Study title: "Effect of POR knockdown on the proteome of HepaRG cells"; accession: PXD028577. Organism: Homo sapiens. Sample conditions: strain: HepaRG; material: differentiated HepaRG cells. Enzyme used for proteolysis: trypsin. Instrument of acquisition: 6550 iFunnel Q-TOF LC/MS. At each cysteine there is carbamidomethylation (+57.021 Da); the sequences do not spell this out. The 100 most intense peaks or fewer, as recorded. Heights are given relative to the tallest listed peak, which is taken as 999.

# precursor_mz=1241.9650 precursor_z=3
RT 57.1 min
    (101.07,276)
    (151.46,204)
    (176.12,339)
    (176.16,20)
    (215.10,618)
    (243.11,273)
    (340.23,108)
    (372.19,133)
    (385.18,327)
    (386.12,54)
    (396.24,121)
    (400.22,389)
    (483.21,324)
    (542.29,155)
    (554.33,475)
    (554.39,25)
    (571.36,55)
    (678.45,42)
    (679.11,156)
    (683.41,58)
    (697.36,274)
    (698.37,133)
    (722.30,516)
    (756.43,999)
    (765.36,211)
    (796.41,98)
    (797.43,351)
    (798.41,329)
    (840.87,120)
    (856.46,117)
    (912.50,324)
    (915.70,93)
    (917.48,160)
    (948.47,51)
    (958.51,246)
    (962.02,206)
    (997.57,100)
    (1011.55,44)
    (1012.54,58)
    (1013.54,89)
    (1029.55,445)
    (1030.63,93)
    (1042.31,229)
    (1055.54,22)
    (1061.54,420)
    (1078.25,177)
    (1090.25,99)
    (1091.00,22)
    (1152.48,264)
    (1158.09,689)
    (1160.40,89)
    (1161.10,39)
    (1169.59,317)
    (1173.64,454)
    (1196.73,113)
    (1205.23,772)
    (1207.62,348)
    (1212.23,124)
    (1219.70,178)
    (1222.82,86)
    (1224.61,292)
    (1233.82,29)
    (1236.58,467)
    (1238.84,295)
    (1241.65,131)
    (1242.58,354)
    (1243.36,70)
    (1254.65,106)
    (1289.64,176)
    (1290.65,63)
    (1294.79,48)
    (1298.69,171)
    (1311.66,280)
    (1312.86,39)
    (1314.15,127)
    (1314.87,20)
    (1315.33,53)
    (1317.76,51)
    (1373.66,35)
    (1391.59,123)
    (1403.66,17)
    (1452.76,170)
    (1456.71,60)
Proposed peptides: {"[Carbamyl]-AQAALQAVNSVQSGNLALAASAAAVDAGMAMAGQSPVLR": 0.40}
Observed mass: 3722.873 Da
Peak annotations: 756.43 y7; 554.33 y5-17; 1029.55 y10; 385.18 b4; 1169.59 y25-18^2+; 1224.61 b12; 1311.66 b13; 101.07 imm Q; 697.36 b7; 243.11 b2; 958.51 y9; 372.19 internal AVNS; 571.36 y5; 1011.55 y10-18; 1403.66 y14